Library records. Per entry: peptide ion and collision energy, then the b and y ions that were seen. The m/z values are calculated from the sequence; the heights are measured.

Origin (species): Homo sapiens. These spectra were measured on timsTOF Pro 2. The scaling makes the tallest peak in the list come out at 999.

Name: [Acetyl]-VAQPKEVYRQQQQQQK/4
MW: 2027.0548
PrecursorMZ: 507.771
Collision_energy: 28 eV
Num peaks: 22
275.1714 62 y2
403.2299 50 y3
458.2358 48 y7++
479.2556 36 b8++
531.2885 242 y4
536.2863 191 y8++
557.3062 92 b9++
617.8180 208 y9++
621.3355 56 b10++
659.3471 111 y5
667.3522 425 y10++
685.3648 76 b11++
731.8735 415 y11++
749.3940 53 b12++
787.4057 70 y6
795.9210 357 y12++
813.4233 68 b13++
844.4474 999 y13++
915.4643 30 y7
1071.5654 32 y8
1234.6287 57 y9
1462.7397 45 y11

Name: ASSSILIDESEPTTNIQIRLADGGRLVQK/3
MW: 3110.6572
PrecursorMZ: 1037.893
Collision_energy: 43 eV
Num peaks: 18
333.1405 541 b4
446.2245 674 b5
559.3086 999 b6
606.8622 824 y11++
672.3926 644 b7
727.4335 824 y13++
757.4679 415 y7
787.4196 518 b8
916.4622 523 b9
990.5711 644 y18++
1055.0924 704 y19++
1056.6160 674 y10
1132.5369 301 b11
1163.1296 319 y21++
1220.6432 307 y22++
1277.1852 512 y23++
1333.7272 626 y24++
1658.8119 277 b16

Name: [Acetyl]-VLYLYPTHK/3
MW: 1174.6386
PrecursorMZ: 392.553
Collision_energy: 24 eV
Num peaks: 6
241.6397 464 y4++
385.2194 607 y3
482.2722 934 y4
515.2739 999 b8++
531.3177 575 b4
694.3810 477 b5